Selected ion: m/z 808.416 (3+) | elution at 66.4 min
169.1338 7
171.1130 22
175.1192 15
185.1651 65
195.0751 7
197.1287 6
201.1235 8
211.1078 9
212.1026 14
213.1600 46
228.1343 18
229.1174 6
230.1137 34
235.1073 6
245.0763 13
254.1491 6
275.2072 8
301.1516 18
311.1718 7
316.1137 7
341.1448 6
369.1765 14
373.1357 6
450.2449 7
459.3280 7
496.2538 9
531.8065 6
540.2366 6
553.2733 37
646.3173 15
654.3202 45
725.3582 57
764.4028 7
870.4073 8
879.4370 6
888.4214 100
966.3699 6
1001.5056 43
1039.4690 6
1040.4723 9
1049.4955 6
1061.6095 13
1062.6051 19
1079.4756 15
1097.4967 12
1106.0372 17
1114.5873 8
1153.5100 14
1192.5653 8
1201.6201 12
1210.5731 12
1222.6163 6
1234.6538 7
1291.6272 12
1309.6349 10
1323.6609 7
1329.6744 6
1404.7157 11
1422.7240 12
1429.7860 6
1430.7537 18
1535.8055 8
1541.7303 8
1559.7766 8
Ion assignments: y1 = 175.1192, y4 = 496.2538, y5 = 553.2733, y6 = 654.3202, y7 = 725.3582, y8 = 888.4214, y9 = 1001.5056, y10 = 1114.5873, y11 = 1201.6201, y12 = 1329.6744, y14 = 1559.7766, y20++ = 1049.4955, y21++ = 1106.0372, b2 = 213.1600, b12 = 1222.6163, b13 = 1309.6349, b14 = 1422.7240, b15 = 1535.8055, y8-H2O = 870.4073, b13-H2O = 1291.6272, b13-H2O++ = 646.3173, b14-H2O = 1404.7157, a2 = 185.1651, int(LG) = 171.1130, int(SL) = 201.1235, int(TQ-H2O) = 212.1026, int(TQ) = 230.1137, int(YA) = 235.1073
Peptide: VILGSGAEHETQSLIYATGSAYR [90%]
Chemical formula: C106H167N29O36

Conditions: Sample: Microbacterium sp. Sample conditions: strain: HG3. The protease here was trypsin. For these measurements the instrument was Q Exactive HF.